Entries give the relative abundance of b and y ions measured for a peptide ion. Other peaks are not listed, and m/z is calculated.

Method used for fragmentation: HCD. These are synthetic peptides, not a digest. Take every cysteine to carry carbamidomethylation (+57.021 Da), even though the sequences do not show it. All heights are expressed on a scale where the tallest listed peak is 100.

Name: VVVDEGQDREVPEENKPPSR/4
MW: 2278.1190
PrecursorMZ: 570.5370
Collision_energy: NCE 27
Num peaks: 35
175.119 1 y1
199.144 16 b2
228.632 1 y4++
292.679 1 y5++
298.213 1 b3
349.701 2 y6++
359.204 1 y3
413.239 1 b4
414.222 1 y7++
456.257 8 y4
478.743 1 y8++
479.920 1 y12+++
518.262 1 y13+++
527.270 5 y9++
560.948 1 y14+++
564.270 1 b10++
576.804 1 y10++
579.955 2 y15+++
584.352 1 y5
622.970 7 y16+++
661.312 21 y17+++
694.335 100 y18+++
698.394 1 y6
719.376 1 y12++
727.357 11 y19+++
727.362 11 b7
776.889 1 y13++
827.437 1 y7
869.429 1 y15++
933.951 1 y16++
956.480 1 y8
991.464 2 y17++
1053.532 1 y9
1127.533 1 b10
1226.601 1 b11

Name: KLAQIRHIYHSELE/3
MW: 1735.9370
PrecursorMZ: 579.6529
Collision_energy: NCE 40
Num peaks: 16
148.060 100 y1
242.186 7 b2
261.145 51 y2
424.267 16 b7++
480.809 28 b8++
562.340 33 b9++
614.278 14 y5
630.870 16 b10++
674.386 16 b11++
710.467 9 b6
738.907 8 b12++
748.386 5 y12++
804.928 6 y13++
847.526 8 b7
960.610 11 b8
1123.673 17 b9

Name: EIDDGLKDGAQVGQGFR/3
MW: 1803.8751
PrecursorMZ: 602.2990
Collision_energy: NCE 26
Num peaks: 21
175.119 8 y1
243.134 16 b2
282.648 2 y5++
332.182 7 y6++
379.209 15 y3
507.267 14 y4
564.289 100 y5
571.770 6 b11++
581.802 13 y11++
621.304 4 b12++
638.344 5 y12++
663.357 43 y6
666.855 21 y13++
724.368 16 y14++
771.388 4 b7
781.882 86 y15++
791.416 10 y7
838.424 5 y16++
1014.474 4 b10
1034.501 5 y10
1142.532 6 b11

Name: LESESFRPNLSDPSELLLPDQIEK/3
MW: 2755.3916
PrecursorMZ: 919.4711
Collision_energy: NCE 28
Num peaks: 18
147.113 12 y1
243.134 15 b2
688.328 7 b12++
691.382 16 y12++
729.378 100 y6
780.370 19 b14++
792.412 12 y14++
842.462 50 y7
844.892 16 b15++
849.410 12 b7
901.434 24 b16++
955.546 30 y8
957.976 13 b17++
1068.630 12 y9
1257.640 15 y22++
1260.622 14 b11
1375.649 30 b12
1381.757 20 y12

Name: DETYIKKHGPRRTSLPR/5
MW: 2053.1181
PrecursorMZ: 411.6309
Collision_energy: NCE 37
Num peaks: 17
136.589 1 y2++
175.119 38 y1
245.077 7 b2
272.172 12 y2
347.209 11 y9+++
365.222 4 y6++
392.895 45 y10+++
435.593 45 y11+++
472.288 13 y4
478.292 100 y12+++
491.799 4 y8++
515.986 67 y13+++
520.310 16 y9++
570.341 17 y14+++
573.336 9 y5
588.839 15 y10++
652.887 11 y11++

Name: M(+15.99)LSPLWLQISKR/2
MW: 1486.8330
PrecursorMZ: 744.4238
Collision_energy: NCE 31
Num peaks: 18
175.119 18 y1
261.127 71 b2
303.214 4 y2
348.159 39 b3
390.246 13 y3
445.212 3 b4
465.780 3 y7++
503.330 8 y4
522.322 4 y8++
570.848 40 y9++
614.364 29 y10++
631.389 17 y5
857.459 3 b7
930.552 29 y7
1043.636 7 y8
1140.689 100 y9
1227.721 36 y10
1340.805 3 y11

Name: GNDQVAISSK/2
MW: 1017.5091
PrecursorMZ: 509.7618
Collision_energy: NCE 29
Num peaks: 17
147.113 9 y1
172.072 30 b2
234.145 16 y2
287.099 28 b3
321.177 74 y3
366.716 1 y7++
415.157 6 b4
424.230 1 y8++
434.261 28 y4
481.251 1 y9++
505.298 100 y5
514.226 4 b5
585.263 2 b6
604.366 66 y6
698.347 2 b7
732.425 21 y7
847.452 42 y8

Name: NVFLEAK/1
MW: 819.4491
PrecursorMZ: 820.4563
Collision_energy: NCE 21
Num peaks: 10
147.113 16 y1
214.119 39 b2
218.150 29 y2
347.193 81 y3
361.187 100 b3
460.277 47 y4
474.271 57 b4
603.314 87 b5
607.345 37 y5
674.351 51 b6